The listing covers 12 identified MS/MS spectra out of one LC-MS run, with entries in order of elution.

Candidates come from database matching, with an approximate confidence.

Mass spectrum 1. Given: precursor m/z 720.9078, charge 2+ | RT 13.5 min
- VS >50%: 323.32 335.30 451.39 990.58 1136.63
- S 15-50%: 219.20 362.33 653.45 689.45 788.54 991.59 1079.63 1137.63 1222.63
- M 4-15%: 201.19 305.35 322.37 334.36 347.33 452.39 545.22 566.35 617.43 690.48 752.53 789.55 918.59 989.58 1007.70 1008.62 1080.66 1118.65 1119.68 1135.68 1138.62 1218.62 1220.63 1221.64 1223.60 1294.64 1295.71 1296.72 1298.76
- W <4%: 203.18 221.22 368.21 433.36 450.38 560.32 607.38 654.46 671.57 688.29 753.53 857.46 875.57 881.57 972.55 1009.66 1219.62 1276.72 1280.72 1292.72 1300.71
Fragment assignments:
334.36 → a_1
362.33 → b_1
433.36 → y_1-18
451.39 → y_1
452.39 → y_1 M+1
560.32 → b_3
566.35 → y_2
653.45 → y_3
654.46 → y_3 M+1
671.57 → b_4-18
689.45 → b_4
690.48 → b_4 M+1
752.53 → y_4
753.53 → y_4 M+1
788.54 → b_5
789.55 → b_5 M+1
857.46 → b_6-18
875.57 → b_6
881.57 → y_5
972.55 → b_7-18
990.58 → b_7
991.59 → b_7 M+1
1079.63 → y_7
1080.66 → y_7 M+1
Possible identities:
1) [iTRAQ8plex]-GPTEVSDK[iTRAQ8plex] (prob. 0.99)

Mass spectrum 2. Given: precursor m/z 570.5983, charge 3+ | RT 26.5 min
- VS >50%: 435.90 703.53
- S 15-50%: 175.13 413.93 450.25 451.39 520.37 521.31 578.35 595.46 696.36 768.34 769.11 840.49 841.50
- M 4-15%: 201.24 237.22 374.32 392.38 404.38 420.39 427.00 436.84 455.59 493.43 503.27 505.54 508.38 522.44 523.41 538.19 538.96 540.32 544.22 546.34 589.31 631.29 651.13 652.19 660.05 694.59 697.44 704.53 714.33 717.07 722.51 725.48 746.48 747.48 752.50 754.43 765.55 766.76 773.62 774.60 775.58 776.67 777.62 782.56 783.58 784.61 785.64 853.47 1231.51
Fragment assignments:
175.13 → y_1
392.38 → b_1
435.90 → y_6(2+)
450.25 → y_3
503.27 → b_2-18
578.35 → b_3
589.31 → y_4-17
595.46 → y_9(2+)
660.05 → y_10(2+)
725.48 → b_4
768.34 → b_10(2+)
840.49 → b_5
841.50 → b_5 M+1
853.47 → y_6-17
Possible identities:
1) [iTRAQ8plex]-SEGFDTYRC[Carbamidomethyl]DR (prob. 0.99)

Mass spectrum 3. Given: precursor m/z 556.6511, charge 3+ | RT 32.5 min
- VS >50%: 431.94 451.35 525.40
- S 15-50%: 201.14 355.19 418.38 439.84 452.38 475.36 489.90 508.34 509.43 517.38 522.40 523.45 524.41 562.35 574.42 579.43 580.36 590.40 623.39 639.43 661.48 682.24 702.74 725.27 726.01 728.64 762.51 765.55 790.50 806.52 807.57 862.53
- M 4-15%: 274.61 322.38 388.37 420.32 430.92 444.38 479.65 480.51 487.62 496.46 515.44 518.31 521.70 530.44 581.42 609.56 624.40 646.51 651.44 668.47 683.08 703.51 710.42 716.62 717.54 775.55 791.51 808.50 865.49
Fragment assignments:
388.37 → b_4(2+)
418.38 → b_1
451.35 → y_1
517.38 → b_2
518.31 → b_2 M+1
562.35 → y_2-18
580.36 → y_2
581.42 → y_2 M+1
609.56 → b_8(2+)
646.51 → b_3
651.44 → y_3
765.55 → y_4
775.55 → b_4
Possible identities:
1) [iTRAQ8plex]-LVEEQNAEK[iTRAQ8plex] (prob. 0.99)

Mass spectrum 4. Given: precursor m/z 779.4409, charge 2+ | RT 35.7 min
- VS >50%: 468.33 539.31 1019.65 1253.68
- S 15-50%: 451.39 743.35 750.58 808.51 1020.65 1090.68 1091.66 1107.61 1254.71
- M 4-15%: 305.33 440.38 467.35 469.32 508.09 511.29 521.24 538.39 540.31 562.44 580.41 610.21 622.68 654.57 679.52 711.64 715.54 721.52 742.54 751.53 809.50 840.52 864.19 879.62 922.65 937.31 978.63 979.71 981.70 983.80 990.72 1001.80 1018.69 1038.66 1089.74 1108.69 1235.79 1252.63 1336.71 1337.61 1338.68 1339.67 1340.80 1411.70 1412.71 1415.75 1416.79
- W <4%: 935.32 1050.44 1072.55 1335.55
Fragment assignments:
440.38 → a_1
451.39 → y_1
468.33 → b_1
469.32 → b_1 M+1
511.29 → a_2
521.24 → b_2-18
539.31 → b_2
540.31 → b_2 M+1
562.44 → y_2-18
580.41 → y_2
679.52 → y_3
750.58 → y_4
751.53 → y_4 M+1
808.51 → b_5
809.50 → b_5 M+1
879.62 → b_6
922.65 → y_6
978.63 → b_7
979.71 → b_7 M+1
1019.65 → y_7
1020.65 → y_7 M+1
1089.74 → b_8-18
1090.68 → y_8
1091.66 → y_8 M+1
1107.61 → b_8
1108.69 → b_8 M+1
Possible identities:
1) [iTRAQ8plex]-YAPGDAVEK[iTRAQ8plex] (prob. 0.99)

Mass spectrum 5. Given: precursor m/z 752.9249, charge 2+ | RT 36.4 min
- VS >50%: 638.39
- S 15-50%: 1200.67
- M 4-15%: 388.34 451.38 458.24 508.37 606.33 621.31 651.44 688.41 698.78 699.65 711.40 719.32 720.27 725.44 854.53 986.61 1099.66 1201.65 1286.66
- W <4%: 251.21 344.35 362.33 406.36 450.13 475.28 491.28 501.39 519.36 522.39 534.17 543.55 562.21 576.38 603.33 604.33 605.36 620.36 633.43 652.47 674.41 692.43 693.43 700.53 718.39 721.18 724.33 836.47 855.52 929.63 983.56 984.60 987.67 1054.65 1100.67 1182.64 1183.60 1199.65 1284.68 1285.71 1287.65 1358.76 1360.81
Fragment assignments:
406.36 → b_1
451.38 → y_1
501.39 → b_2-18
519.36 → b_2
522.39 → y_2
576.38 → b_3
633.43 → y_3-18
651.44 → y_3
652.47 → y_3 M+1
836.47 → b_5-18
854.53 → b_5
855.52 → b_5 M+1
929.63 → y_5
983.56 → b_6
984.60 → b_6 M+1
986.61 → y_6
987.67 → y_6 M+1
1054.65 → b_7
1099.66 → y_7
1100.67 → y_7 M+1
Possible identities:
1) [iTRAQ8plex]-TLGYDEAK[iTRAQ8plex] (prob. 0.90)

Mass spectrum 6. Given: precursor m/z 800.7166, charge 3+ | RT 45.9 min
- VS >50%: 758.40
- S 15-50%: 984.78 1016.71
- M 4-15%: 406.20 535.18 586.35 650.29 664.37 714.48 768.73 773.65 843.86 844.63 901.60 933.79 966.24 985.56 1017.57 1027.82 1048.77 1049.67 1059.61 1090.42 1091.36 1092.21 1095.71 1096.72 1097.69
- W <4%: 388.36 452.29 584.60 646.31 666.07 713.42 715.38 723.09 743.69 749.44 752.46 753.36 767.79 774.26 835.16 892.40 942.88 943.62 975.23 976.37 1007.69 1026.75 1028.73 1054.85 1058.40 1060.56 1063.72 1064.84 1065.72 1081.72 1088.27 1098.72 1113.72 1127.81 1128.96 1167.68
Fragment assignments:
406.20 → y_3
452.29 → b_1
535.18 → y_4
664.37 → y_5
723.09 → y_9(2+)
843.86 → y_11(2+)
901.60 → y_12(2+)
1096.72 → y_6
1167.68 → y_7
Possible identities:
1) [iTRAQ8plex]-M[Oxidation]M[Oxidation]DEINYAK[iTRAQ8plex]EEAC[Carbamidomethyl]R (prob. 0.90)

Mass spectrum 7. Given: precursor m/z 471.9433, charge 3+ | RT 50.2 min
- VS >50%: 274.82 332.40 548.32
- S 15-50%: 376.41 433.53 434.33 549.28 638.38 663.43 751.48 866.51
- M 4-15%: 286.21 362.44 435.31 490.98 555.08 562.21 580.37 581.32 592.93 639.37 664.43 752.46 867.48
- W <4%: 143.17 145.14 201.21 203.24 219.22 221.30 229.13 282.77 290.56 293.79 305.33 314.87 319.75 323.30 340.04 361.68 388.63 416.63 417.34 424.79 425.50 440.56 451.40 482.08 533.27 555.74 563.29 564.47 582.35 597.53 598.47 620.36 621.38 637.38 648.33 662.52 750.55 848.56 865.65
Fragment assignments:
274.82 → y_2(2+)
332.40 → y_3(2+)
376.41 → b_4(2+)
388.63 → y_4(2+)
424.79 → b_5-18(2+)
433.53 → b_5(2+)
434.33 → b_1
435.31 → b_1 M+1
490.98 → y_6(2+)
548.32 → y_2
549.28 → y_2 M+1
581.32 → b_2
582.35 → b_2 M+1
638.38 → b_3
639.37 → b_3 M+1
663.43 → y_3
664.43 → y_3 M+1
751.48 → b_4
752.46 → b_4 M+1
866.51 → b_5
867.48 → b_5 M+1
Possible identities:
1) [iTRAQ8plex]-EFGIDPK[iTRAQ8plex] (prob. 0.99)

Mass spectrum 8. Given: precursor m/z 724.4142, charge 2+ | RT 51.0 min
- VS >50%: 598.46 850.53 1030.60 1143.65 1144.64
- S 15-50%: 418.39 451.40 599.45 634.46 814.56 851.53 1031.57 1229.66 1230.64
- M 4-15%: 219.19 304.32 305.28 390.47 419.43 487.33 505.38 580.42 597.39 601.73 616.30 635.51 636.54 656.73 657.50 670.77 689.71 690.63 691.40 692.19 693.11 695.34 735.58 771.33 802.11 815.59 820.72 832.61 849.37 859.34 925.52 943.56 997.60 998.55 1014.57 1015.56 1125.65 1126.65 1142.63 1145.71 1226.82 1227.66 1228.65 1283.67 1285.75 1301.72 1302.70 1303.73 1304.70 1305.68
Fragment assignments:
390.47 → a_1
418.39 → b_1
419.43 → b_1 M+1
451.40 → y_1
487.33 → b_2-18
505.38 → b_2
580.42 → y_2-18
598.46 → y_2
599.45 → y_2 M+1
616.30 → b_3-18
634.46 → b_3
635.51 → b_3 M+1
735.58 → b_4
814.56 → y_4
815.59 → y_4 M+1
832.61 → b_5-18
850.53 → b_5
851.53 → b_5 M+1
925.52 → y_5-18
943.56 → y_5
997.60 → b_6
998.55 → b_6 M+1
1030.60 → y_6
1031.57 → y_6 M+1
Possible identities:
1) [iTRAQ8plex]-LSETDFK[iTRAQ8plex] (prob. 0.98)

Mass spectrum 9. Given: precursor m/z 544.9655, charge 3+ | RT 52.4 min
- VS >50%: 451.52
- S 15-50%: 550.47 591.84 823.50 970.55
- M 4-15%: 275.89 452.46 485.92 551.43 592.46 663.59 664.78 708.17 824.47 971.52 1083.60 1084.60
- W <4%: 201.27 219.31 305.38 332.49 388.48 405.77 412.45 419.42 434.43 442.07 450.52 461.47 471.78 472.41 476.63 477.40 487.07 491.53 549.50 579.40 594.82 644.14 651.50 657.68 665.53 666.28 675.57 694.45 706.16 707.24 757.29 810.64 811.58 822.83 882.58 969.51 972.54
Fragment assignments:
275.89 → y_2(2+)
332.49 → y_3(2+)
405.77 → y_4(2+)
412.45 → b_4(2+)
451.52 → y_1
452.46 → y_1 M+1
485.92 → b_5(2+)
550.47 → y_2
591.84 → b_7(2+)
663.59 → y_3
810.64 → y_4
823.50 → b_4
824.47 → b_4 M+1
970.55 → b_5
971.52 → b_5 M+1
1083.60 → b_6
1084.60 → b_6 M+1
Possible identities:
1) [iTRAQ8plex]-NC[Carbamidomethyl]DEFLVK[iTRAQ8plex] (prob. 0.99)

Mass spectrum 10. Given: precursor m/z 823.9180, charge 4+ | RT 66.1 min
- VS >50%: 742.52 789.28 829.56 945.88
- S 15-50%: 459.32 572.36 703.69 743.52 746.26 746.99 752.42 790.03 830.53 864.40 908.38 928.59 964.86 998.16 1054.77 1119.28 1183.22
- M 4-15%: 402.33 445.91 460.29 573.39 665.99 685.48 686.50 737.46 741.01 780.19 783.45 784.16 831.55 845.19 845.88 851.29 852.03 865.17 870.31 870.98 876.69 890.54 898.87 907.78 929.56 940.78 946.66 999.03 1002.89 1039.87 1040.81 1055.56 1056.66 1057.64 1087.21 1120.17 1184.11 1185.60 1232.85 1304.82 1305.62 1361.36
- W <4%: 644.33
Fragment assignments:
402.33 → y_3
445.91 → b_5(2+)
459.32 → y_4
460.29 → y_4 M+1
572.36 → y_5
573.39 → y_5 M+1
665.99 → b_14(3+)
685.48 → y_6
686.50 → y_6 M+1
703.69 → b_15(3+)
742.52 → y_7
743.52 → y_7 M+1
789.28 → b_17(3+)
829.56 → y_8
830.53 → y_8 M+1
851.29 → b_19(3+)
870.31 → b_20(3+)
876.69 → b_12(2+)
890.54 → b_5
928.59 → y_9
929.56 → y_9 M+1
945.88 → b_22(3+)
964.86 → b_23(3+)
998.16 → b_14(2+)
1054.77 → b_15(2+)
1056.66 → y_10
1057.64 → y_10 M+1
1119.28 → b_16(2+)
1183.22 → b_17(2+)
1185.60 → y_11
1232.85 → b_18(2+)
1304.82 → b_20(2+)
1361.36 → b_21(2+)
Possible identities:
1) [iTRAQ8plex]-RVTNDARENEM[Oxidation]DENLEQVSGIIGNLR (prob. 0.99)

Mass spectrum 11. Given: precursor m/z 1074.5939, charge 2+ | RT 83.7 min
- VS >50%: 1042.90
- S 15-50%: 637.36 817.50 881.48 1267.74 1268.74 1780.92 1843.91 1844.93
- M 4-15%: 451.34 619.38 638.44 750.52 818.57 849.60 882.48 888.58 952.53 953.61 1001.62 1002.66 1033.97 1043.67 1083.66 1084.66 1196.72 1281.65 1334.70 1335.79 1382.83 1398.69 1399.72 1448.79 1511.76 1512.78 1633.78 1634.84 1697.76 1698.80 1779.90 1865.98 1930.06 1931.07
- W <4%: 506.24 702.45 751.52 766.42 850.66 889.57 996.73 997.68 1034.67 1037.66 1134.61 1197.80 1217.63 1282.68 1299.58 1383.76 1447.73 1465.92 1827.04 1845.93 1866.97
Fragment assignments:
451.34 → y_1
506.24 → b_2
637.36 → y_3
638.44 → y_3 M+1
750.52 → y_4
751.52 → y_4 M+1
766.42 → b_4
849.60 → y_5
850.66 → y_5 M+1
881.48 → b_5
882.48 → b_5 M+1
952.53 → b_6
953.61 → b_6 M+1
996.73 → y_6
1037.66 → a_7
1083.66 → y_7
1084.66 → y_7 M+1
1134.61 → b_8-18
1196.72 → y_8
1197.80 → y_8 M+1
1267.74 → y_9
1268.74 → y_9 M+1
1281.65 → b_9-18
1299.58 → b_9
1382.83 → y_10
1383.76 → y_10 M+1
1398.69 → b_10
1399.72 → b_10 M+1
1697.76 → b_13
1698.80 → b_13 M+1
Possible identities:
1) [iTRAQ8plex]-SNLM[Oxidation]DAISFVLGEK[iTRAQ8plex] (prob. 0.99)

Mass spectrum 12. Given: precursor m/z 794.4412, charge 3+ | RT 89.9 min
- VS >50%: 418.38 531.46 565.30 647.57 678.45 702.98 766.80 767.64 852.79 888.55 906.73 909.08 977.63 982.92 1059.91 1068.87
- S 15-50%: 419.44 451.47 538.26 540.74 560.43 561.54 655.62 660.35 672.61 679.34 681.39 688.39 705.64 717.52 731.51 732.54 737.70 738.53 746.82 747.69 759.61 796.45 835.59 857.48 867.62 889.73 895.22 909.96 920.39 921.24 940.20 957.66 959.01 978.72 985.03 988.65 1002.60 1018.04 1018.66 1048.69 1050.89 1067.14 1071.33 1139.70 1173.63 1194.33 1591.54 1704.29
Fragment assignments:
418.38 → b_1 or y_4
531.46 → b_2
565.30 → y_5
678.45 → y_6
679.34 → y_6 M+1
702.98 → b_10(2+)
738.53 → b_11(2+)
747.69 → y_14(2+)
852.79 → b_13(2+)
888.55 → b_5 or y_8-18
906.73 → y_8
909.08 → b_14(2+)
957.66 → b_6-18
977.63 → y_9
978.72 → y_9 M+1
982.92 → b_15(2+) or y_18(2+)
1018.04 → b_16(2+)
1048.69 → y_10
1068.87 → b_17(2+)
Possible identities:
1) [iTRAQ8plex]-ILPFLSTEQAADILM[Oxidation]ATAR (prob. 0.90)

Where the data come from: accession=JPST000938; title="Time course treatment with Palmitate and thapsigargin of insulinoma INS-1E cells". Species sampled: Rattus rattus. Sample conditions: material: INS-1E insulinoma cells; strain: INS-1E. Digestion was done with trypsin. Instrument: LTQ Orbitrap Velos (fragmentation by CID). Low-resolution MS/MS; allow 0.5 m/z on fragment masses.